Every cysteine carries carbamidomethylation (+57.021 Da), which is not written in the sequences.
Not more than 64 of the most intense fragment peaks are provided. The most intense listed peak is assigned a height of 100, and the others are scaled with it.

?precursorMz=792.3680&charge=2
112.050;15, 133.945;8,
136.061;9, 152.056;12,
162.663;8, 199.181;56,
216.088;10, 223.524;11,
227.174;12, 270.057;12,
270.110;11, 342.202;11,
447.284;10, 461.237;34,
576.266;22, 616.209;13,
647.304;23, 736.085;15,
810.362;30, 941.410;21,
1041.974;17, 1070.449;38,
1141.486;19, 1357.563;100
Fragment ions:
199.181 a2+
227.174 b2+
342.202 b3+
461.237 y5+
576.266 y6+
647.304 y7+
810.362 y8+
941.410 y9+
1070.449 y10+
1141.486 y11+
1357.563 y13+
Call: LIDTAEMYADGGAEK
Estimated confidence: 0.99
Mods: none; Precursor error: +1.9 ppm; Matched intensity: 71%; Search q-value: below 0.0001

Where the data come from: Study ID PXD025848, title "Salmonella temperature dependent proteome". Material from Salmonella enterica subsp. enterica serovar Typhimurium str. 14028S was analysed. Sample details: strain: 14028s (NCTC 12023); genotype: wild type; material: whole cell lysate; treatment: growth temperature 20 °C; medium: LB medium. Digest: trypsin. Source instrument: Q Exactive.